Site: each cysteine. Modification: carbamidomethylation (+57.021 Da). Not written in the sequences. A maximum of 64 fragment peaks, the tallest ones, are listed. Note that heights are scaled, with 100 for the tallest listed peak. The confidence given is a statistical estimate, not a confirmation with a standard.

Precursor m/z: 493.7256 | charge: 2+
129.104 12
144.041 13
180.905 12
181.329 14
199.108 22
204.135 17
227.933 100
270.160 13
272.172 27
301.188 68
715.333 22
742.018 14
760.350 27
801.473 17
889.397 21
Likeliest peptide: PEGEDSAPGK (prob. 90%)
Modifications: none | Elemental formula: C40H63N11O18 | Theoretical neutral mass: 985.4353 Da | Precursor error: +1.4 ppm | Explained intensity: 39% | Bonds covered: 4 of 9 | Source protein: Reticulophagy receptor FAM134B isoform X2 (Retreg1, A0AAX6T0J4) | Protein positions: 2-11 | Organism: Heterocephalus glaber | Observed mass: 985.437 Da
What each peak is:
y2 204.135
y3 301.188
y8 760.350
y9 889.397
a2 199.108

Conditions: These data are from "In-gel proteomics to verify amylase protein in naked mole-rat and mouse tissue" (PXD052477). The study's record names Mus musculus and Heterocephalus glaber. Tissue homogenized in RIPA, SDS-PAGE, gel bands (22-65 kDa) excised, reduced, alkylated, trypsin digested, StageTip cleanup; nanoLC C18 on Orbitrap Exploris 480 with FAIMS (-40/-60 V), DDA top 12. Experimental condition: extract: in-gel tryptic digest. The proteins underwent trypsin digestion. Fragment spectra were generated by HCD and measured on Orbitrap Exploris 480.